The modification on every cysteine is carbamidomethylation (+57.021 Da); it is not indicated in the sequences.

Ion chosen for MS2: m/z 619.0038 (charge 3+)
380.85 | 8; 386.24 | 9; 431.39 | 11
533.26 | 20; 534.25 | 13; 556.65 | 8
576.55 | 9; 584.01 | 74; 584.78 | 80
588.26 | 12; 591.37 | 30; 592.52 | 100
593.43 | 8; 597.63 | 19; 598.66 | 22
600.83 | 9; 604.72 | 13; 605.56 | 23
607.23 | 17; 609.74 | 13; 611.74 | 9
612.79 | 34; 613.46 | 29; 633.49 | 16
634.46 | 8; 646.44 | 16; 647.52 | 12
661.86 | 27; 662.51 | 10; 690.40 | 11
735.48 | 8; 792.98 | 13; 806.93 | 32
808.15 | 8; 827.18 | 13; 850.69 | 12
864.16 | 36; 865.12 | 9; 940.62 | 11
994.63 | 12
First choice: KNPVAHLTGSGFIFNPR (99%)
Modified residues: none | Monoisotopic mass: 1853.9901 Da | Precursor mass error: -0.3 ppm | Intensity explained: 30% | From protein: NUDIX hydrolase (B2M23_07410, A0AAC9QTJ6) | Position in protein: 42-58 | Protein's organism: Eubacterium limosum | Observed mass: 1853.990 Da
Marked peaks:
mz,ion
380.85,b_7²⁺
386.24,y_3
431.39,b_8²⁺
533.26,y_4
576.55,y_16³⁺
605.56,b_12²⁺
613.46,precursor-H2O³⁺
646.44,y_5
661.86,b_13²⁺
735.48,b_14²⁺
806.93,y_15²⁺
850.69,y_7
864.16,y_16²⁺
994.63,y_9

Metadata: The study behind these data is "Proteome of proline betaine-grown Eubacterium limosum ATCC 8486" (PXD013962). The sample derives from Eubacterium limosum. Recorded for this sample: strain: ATCC 8486; material: cells; medium: defined medium with 50 mM proline betaine; treatment: growth substrate proline betaine. The enzyme used for digestion was trypsin. The instrument used was Orbitrap Fusion. MS2 resolution: low (0.5 m/z tolerance).